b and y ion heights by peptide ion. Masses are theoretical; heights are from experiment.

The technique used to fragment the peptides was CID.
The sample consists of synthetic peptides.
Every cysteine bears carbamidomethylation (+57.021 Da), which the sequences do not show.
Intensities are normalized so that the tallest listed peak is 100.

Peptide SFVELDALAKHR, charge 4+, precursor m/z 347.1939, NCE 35
147.43 ... 1 "y3^3+"
171.11 ... 1 "y4^3+"
175.12 ... 10 "y1"
208.80 ... 2 "y5^3+"
220.64 ... 1 "y3^2+"
232.48 ... 33 "y6^3+"
235.11 ... 19 "b2"
256.16 ... 12 "y4^2+"
270.82 ... 20 "y7^3+"
308.52 ... 15 "y8^3+"
312.18 ... 27 "y2"
312.70 ... 27 "y5^2+"
334.18 ... 13 "b3"
348.22 ... 1 "y6^2+"
384.56 ... 100 "y10^3+"
405.73 ... 92 "y7^2+"
433.58 ... 5 "y11^3+"
440.27 ... 3 "y3"
462.27 ... 28 "y8^2+"
463.22 ... 53 "b4"
511.31 ... 7 "y4"
526.80 ... 5 "y9^2+"
576.30 ... 5 "b5"
576.33 ... 5 "y10^2+"
624.39 ... 1 "y5"
691.33 ... 4 "b6"
762.37 ... 1 "b7"

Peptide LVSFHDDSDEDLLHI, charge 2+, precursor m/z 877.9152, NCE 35
269.16 ... 10 "y2"
300.19 ... 1 "b3"
382.24 ... 5 "y3"
447.26 ... 2 "b4"
451.21 ... 1 "b8^2+"
471.23 ... 1 "y8^2+"
495.33 ... 8 "y4"
528.75 ... 1 "y9^2+"
573.24 ... 1 "b10^2+"
584.32 ... 11 "b5"
610.36 ... 6 "y5"
630.75 ... 10 "b11^2+"
654.79 ... 25 "y11^2+"
687.30 ... 3 "b12^2+"
699.35 ... 12 "b6"
728.32 ... 19 "y12^2+"
739.40 ... 15 "y6"
771.84 ... 66 "y13^2+"
812.37 ... 95 "b14^2+"
814.37 ... 15 "b7"
821.37 ... 31 "y14^2+"
854.43 ... 9 "y7"
901.41 ... 2 "b8"
941.46 ... 15 "y8"
1016.43 ... 20 "b9"
1056.48 ... 17 "y9"
1145.47 ... 7 "b10"
1171.51 ... 37 "y10"
1260.50 ... 26 "b11"
1308.57 ... 27 "y11"
1373.59 ... 23 "b12"
1455.64 ... 4 "y12"
1486.67 ... 100 "b13"
1542.67 ... 9 "y13"
1623.73 ... 1 "b14"
1641.74 ... 1 "y14"

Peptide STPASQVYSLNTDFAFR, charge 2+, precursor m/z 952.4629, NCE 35
286.14 ... 1 "b3"
322.19 ... 2 "y2"
357.18 ... 1 "b4"
393.22 ... 3 "y3"
444.21 ... 1 "b5"
492.25 ... 1 "y8^2+"
535.77 ... 1 "y9^2+"
540.29 ... 5 "y4"
572.27 ... 2 "b6"
617.30 ... 1 "y10^2+"
655.32 ... 4 "y5"
666.83 ... 1 "y11^2+"
671.34 ... 6 "b7"
756.37 ... 7 "y6"
774.38 ... 2 "y13^2+"
809.90 ... 1 "y14^2+"
834.40 ... 5 "b8"
858.42 ... 100 "y15^2+"
870.41 ... 25 "y7"
908.95 ... 1 "y16^2+"
921.43 ... 4 "b9"
983.49 ... 10 "y8"
1034.52 ... 4 "b10"
1070.53 ... 27 "y9"
1148.56 ... 5 "b11"
1233.59 ... 41 "y10"
1249.61 ... 2 "b12"
1332.66 ... 12 "y11"
1364.63 ... 2 "b13"
1460.72 ... 4 "y12"
1511.70 ... 2 "b14"
1547.75 ... 5 "y13"
1582.74 ... 2 "b15"
1618.79 ... 1 "y14"
1715.84 ... 1 "y15"
1729.81 ... 2 "b16"

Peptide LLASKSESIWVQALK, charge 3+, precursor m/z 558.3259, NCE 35
166.12 ... 1 "y3^2+"
227.18 ... 7 "b2"
230.15 ... 1 "y4^2+"
257.17 ... 1 "b5^2+"
260.20 ... 1 "y2"
279.68 ... 1 "y5^2+"
298.21 ... 1 "b3"
331.23 ... 3 "y3"
365.21 ... 1 "b7^2+"
372.72 ... 11 "y6^2+"
385.24 ... 1 "b4"
408.73 ... 1 "b8^2+"
429.27 ... 2 "y7^2+"
459.29 ... 5 "y4"
465.27 ... 4 "b9^2+"
472.78 ... 1 "y8^2+"
513.34 ... 1 "b5"
558.31 ... 1 "b10^2+"
558.36 ... 1 "y5"
600.37 ... 1 "b6"
607.84 ... 2 "b11^2+"
644.87 ... 1 "y11^2+"
671.87 ... 2 "b12^2+"
688.38 ... 6 "y12^2+"
707.39 ... 4 "b13^2+"
723.90 ... 100 "y13^2+"
729.41 ... 2 "b7"
744.44 ... 17 "y6"
763.93 ... 4 "b14^2+"
780.44 ... 7 "y14^2+"
816.45 ... 5 "b8"
857.52 ... 1 "y7"
929.53 ... 8 "b9"
944.56 ... 1 "y8"
1073.60 ... 1 "y9"
1115.61 ... 1 "b10"
1160.63 ... 1 "y10"
1214.68 ... 1 "b11"

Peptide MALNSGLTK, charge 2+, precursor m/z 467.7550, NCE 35
147.11 ... 1 "y1"
203.08 ... 33 "b2"
248.16 ... 5 "y2"
316.17 ... 14 "b3"
361.24 ... 1 "y3"
366.72 ... 9 "y7^2+"
402.23 ... 3 "y8^2+"
418.27 ... 6 "y4"
430.21 ... 5 "b4"
505.30 ... 12 "y5"
517.24 ... 1 "b5"
574.27 ... 1 "b6"
619.34 ... 42 "y6"
687.35 ... 2 "b7"
732.43 ... 100 "y7"
788.40 ... 2 "b8"
803.46 ... 39 "y8"

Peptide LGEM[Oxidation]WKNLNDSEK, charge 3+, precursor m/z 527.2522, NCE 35
147.11 ... 1 "y1"
171.11 ... 3 "b2"
182.10 ... 1 "y3^2+"
239.61 ... 1 "y4^2+"
276.16 ... 1 "y2"
296.63 ... 1 "y5^2+"
300.16 ... 1 "b3"
353.17 ... 2 "y6^2+"
363.19 ... 8 "y3"
381.19 ... 2 "b6^2+"
410.20 ... 2 "y7^2+"
438.21 ... 3 "b7^2+"
447.19 ... 5 "b4"
474.24 ... 6 "y8^2+"
478.21 ... 8 "y4"
494.75 ... 6 "b8^2+"
551.77 ... 1 "b9^2+"
567.28 ... 7 "y9^2+"
592.26 ... 20 "y5"
609.28 ... 5 "b10^2+"
633.27 ... 4 "b5"
640.80 ... 16 "y10^2+"
652.80 ... 1 "b11^2+"
705.32 ... 35 "y11^2+"
705.34 ... 35 "y6"
717.32 ... 3 "b12^2+"
733.83 ... 100 "y12^2+"
761.37 ... 5 "b6"
819.38 ... 8 "y7"
875.41 ... 2 "b7"
947.48 ... 1 "y8"
988.49 ... 1 "b8"
1102.54 ... 1 "b9"
1133.56 ... 1 "y9"
1217.56 ... 1 "b10"
1304.59 ... 1 "b11"

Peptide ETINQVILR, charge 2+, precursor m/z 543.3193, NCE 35
175.12 ... 22 "y1"
231.10 ... 3 "b2"
288.20 ... 83 "y2"
314.71 ... 1 "y5^2+"
344.18 ... 1 "b3"
371.73 ... 10 "y6^2+"
401.29 ... 100 "y3"
428.27 ... 15 "y7^2+"
458.22 ... 3 "b4"
478.80 ... 2 "y8^2+"
500.36 ... 65 "y4"
586.28 ... 2 "b5"
628.41 ... 22 "y5"
685.35 ... 5 "b6"
742.46 ... 35 "y6"
798.44 ... 4 "b7"
855.54 ... 13 "y7"
911.52 ... 5 "b8"
956.59 ... 1 "y8"

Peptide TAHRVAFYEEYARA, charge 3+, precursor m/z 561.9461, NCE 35
159.10 ... 1 "y3^2+"
173.09 ... 3 "b2"
233.63 ... 2 "b4^2+"
240.63 ... 2 "y4^2+"
246.16 ... 9 "y2"
283.16 ... 10 "b5^2+"
305.15 ... 2 "y5^2+"
310.15 ... 10 "b3"
317.19 ... 20 "y3"
318.68 ... 25 "b6^2+"
369.67 ... 5 "y6^2+"
392.22 ... 52 "b7^2+"
451.21 ... 26 "y7^2+"
466.25 ... 9 "b4"
473.75 ... 68 "b8^2+"
480.26 ... 58 "y4"
524.74 ... 17 "y8^2+"
538.27 ... 100 "b9^2+"
565.32 ... 1 "b5"
602.79 ... 61 "b10^2+"
609.30 ... 75 "y5"
636.36 ... 21 "b6"
684.32 ... 19 "b11^2+"
687.84 ... 28 "y11^2+"
738.34 ... 63 "y6"
756.37 ... 96 "y12^2+"
783.43 ... 31 "b7"
791.89 ... 3 "y13^2+"
797.89 ... 5 "b13^2+"
901.41 ... 26 "y7"
946.49 ... 11 "b8"
1048.47 ... 10 "y8"
1075.53 ... 4 "b9"
1119.51 ... 2 "y9"
1204.57 ... 1 "b10"
1218.58 ... 1 "y10"

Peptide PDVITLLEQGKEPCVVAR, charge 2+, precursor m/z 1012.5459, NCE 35
312.16 ... 5 "b3"
345.22 ... 2 "y3"
425.24 ... 5 "b4"
444.29 ... 2 "y4"
508.27 ... 11 "y9^2+"
526.29 ... 4 "b5"
572.30 ... 1 "y10^2+"
604.32 ... 2 "y5"
636.82 ... 1 "y11^2+"
639.37 ... 11 "b6"
662.36 ... 1 "b12^2+"
693.36 ... 1 "y12^2+"
701.38 ... 100 "y6"
710.89 ... 1 "b13^2+"
749.91 ... 2 "y13^2+"
752.46 ... 9 "b7"
800.43 ... 16 "y14^2+"
830.42 ... 39 "y7"
840.44 ... 1 "b15^2+"
856.97 ... 10 "y15^2+"
881.50 ... 12 "b8"
889.97 ... 1 "b16^2+"
906.51 ... 35 "y16^2+"
925.49 ... 2 "b17^2+"
958.51 ... 18 "y8"
964.02 ... 3 "y17^2+"
1015.54 ... 1 "y9"
1066.58 ... 5 "b10"
1143.59 ... 33 "y10"
1194.67 ... 12 "b11"
1272.64 ... 42 "y11"
1323.72 ... 38 "b12"
1385.72 ... 28 "y12"
1420.77 ... 1 "b13"
1498.80 ... 11 "y13"
1580.80 ... 2 "b14"
1599.85 ... 11 "y14"
1679.87 ... 3 "b15"
1712.94 ... 1 "y15"
1778.94 ... 3 "b16"
1812.00 ... 1 "y16"
1849.97 ... 4 "b17"
1927.03 ... 1 "y17"

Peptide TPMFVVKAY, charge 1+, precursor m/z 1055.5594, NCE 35
330.15 ... 1 "b3"
381.21 ... 1 "y3"
477.22 ... 3 "b4"
480.28 ... 2 "y4"
576.29 ... 9 "b5"
579.35 ... 1 "y5"
675.35 ... 14 "b6"
726.42 ... 4 "y6"
803.45 ... 11 "b7"
857.46 ... 10 "y7"
874.49 ... 100 "b8"
954.51 ... 1 "y8"

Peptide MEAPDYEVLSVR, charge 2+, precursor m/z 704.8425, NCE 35
261.09 ... 20 "b2"
274.19 ... 2 "y2"
332.13 ... 32 "b3"
351.71 ... 1 "y6^2+"
361.22 ... 12 "y3"
429.18 ... 2 "b4"
433.24 ... 1 "y7^2+"
474.30 ... 9 "y4"
490.76 ... 1 "y8^2+"
539.28 ... 25 "y9^2+"
544.21 ... 2 "b5"
573.37 ... 8 "y5"
574.80 ... 64 "y10^2+"
836.31 ... 4 "b7"
865.48 ... 6 "y7"
935.38 ... 6 "b8"
980.50 ... 3 "y8"
1048.47 ... 11 "b9"
1077.56 ... 100 "y9"
1135.50 ... 2 "b10"
1148.59 ... 37 "y10"
1234.57 ... 3 "b11"
1277.64 ... 3 "y11"